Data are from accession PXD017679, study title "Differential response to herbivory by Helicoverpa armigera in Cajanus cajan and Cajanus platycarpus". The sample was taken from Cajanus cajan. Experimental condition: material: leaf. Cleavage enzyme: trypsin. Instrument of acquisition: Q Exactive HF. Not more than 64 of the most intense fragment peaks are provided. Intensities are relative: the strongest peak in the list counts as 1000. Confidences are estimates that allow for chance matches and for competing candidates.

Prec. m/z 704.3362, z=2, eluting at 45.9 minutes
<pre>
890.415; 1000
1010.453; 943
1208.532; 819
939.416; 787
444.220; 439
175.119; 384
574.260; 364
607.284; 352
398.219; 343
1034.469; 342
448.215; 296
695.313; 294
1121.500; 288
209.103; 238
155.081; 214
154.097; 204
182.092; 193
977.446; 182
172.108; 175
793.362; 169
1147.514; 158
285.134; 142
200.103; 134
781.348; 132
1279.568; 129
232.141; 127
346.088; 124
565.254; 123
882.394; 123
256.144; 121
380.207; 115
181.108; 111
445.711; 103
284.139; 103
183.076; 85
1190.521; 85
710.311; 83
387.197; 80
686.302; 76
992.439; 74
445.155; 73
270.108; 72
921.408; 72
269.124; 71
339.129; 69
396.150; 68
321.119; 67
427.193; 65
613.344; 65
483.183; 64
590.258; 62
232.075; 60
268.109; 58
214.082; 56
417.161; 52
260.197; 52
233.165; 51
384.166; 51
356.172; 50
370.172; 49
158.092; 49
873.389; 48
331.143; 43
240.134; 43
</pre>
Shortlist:
1) IFHAGTAFDSEGR 0.99
Molecular formula: C62H90N18O20; Precursor mass error: -0.0 ppm; Explained intensity: 37%; Backbone bonds with an ion: 9 of 12; Protein: phosphoribosylamine--glycine ligase (KK1_007070, A0A151U4Z1); Protein positions: 458-470; Organism: Cajanus cajan; Precursor neutral mass: 1406.658 Da; Order taken from the database: I1-F2, F8-D9, S10-E11
Annotation: 158.092 (y1-NH3) | 175.119 (y1) | 232.141 (y2) | 233.165 (a2) | 356.172 (internal FHA) | 380.207 (b3-H2O) | 398.219 (b3) | 448.215 (y4) | 565.254 (y11-H2O^2) | 574.260 (y11^2) | 710.311 (y6) | 781.348 (y7) | 882.394 (y8) | 921.408 (y9-H2O) | 939.416 (y9) | 992.439 (y10-H2O) | 1010.453 (y10) | 1147.514 (y11)
Probably mixed in: QASSGSPWYGPDR, 2+, precursor 704.32. Ions: 200.103 (b2) | 387.197 (y3) | 444.220 (y4) | 607.284 (y5) | 793.362 (y6) | 890.415 (y7) | 977.446 (y8) | 1034.469 (y9) | 1121.500 (y10) | 1208.532 (y11) | 1279.568 (y12)